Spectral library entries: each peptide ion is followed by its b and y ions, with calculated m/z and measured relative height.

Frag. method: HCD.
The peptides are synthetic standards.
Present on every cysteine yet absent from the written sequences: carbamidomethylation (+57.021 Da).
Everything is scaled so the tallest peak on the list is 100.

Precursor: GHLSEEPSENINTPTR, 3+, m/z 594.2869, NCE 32
1) 588.310,100 [y5+]
2) 653.289,69 [b6+]
3) 373.219,34 [y3+]
4) 815.437,28 [y7+]
5) 195.088,26 [b2+]
6) 474.267,26 [y4+]
7) 1080.459,22 [b10+]
8) 308.172,19 [b3+]
9) 701.394,19 [y6+]
10) 654.297,17 [b12++]
11) 524.246,13 [b5+]
12) 966.416,12 [b9+]
13) 837.374,8 [b8+]
14) 944.480,8 [y8+]
15) 175.119,8 [y1+]
16) 395.204,6 [b4+]
17) 564.786,5 [y10++]
18) 1031.512,5 [y9+]
19) 597.275,5 [b11++]
20) 375.674,5 [b7++]
21) 540.733,4 [b10++]
22) 419.190,4 [b8++]
23) 187.113,3 [y3++]
24) 750.342,3 [b7+]
25) 483.712,3 [b9++]
26) 276.167,2 [y2+]
27) 1193.543,2 [b11+]
28) 327.148,2 [b6++]
29) 1128.564,1 [y10+]
30) 351.201,1 [y6++]
31) 237.637,1 [y4++]
32) 408.222,1 [y7++]
33) 1307.586,1 [b12+]
34) 862.416,1 [y15++]

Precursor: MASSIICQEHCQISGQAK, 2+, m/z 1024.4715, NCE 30
1) 490.262,100 [y5+]
2) 1028.494,87 [y9+]
3) 1445.597,75 [b12+]
4) 1445.626,75 [y12+]
5) 891.435,72 [y8+]
6) 403.230,68 [y4+]
7) 1558.681,49 [b13+]
8) 1558.710,49 [y13+]
9) 779.859,48 [y13++]
10) 1157.508,48 [b10+]
11) 218.150,41 [y2+]
12) 377.149,40 [b4+]
13) 723.302,38 [b12++]
14) 723.317,38 [y12++]
15) 923.433,34 [y16++]
16) 203.085,32 [b2+]
17) 603.346,28 [y6+]
18) 731.405,15 [y7+]
19) 879.917,15 [y15++]
20) 147.113,12 [y1+]
21) 290.117,11 [b3+]
22) 346.208,11 [y3+]
23) 1285.595,10 [y11+]

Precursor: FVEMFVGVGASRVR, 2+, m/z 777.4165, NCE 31
1) 175.119,100 [y1+]
2) 376.187,95 [b3+]
3) 589.827,78 [y11++]
4) 801.469,71 [y8+]
5) 247.144,66 [b2+]
6) 507.227,35 [b4+]
7) 900.537,32 [y9+]
8) 645.379,27 [y6+]
9) 654.348,26 [y12++]
10) 450.772,18 [y9++]
11) 1379.714,17 [b13+]
12) 274.187,14 [y2+]

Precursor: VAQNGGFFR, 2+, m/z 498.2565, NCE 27
1) 697.342,100 [y6+]
2) 825.400,56 [y7+]
3) 583.299,52 [y5+]
4) 171.113,38 [b2+]
5) 413.204,34 [y7++]
6) 896.437,30 [y8+]
7) 322.187,18 [y2+]
8) 299.171,16 [b3+]
9) 526.277,15 [y4+]
10) 448.722,14 [y8++]
11) 175.119,12 [y1+]
12) 469.256,9 [y3+]
13) 349.174,1 [y6++]
14) 292.153,1 [y5++]

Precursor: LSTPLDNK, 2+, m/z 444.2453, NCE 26
1) 586.320,100 [y5+]
2) 687.367,38 [y6+]
3) 774.399,32 [y7+]
4) 293.663,28 [y5++]
5) 261.156,24 [y2+]
6) 201.123,21 [b2+]
7) 344.187,17 [y6++]
8) 489.267,14 [y4+]
9) 376.183,11 [y3+]
10) 147.113,2 [y1+]
11) 302.171,1 [b3+]
12) 245.137,1 [y4++]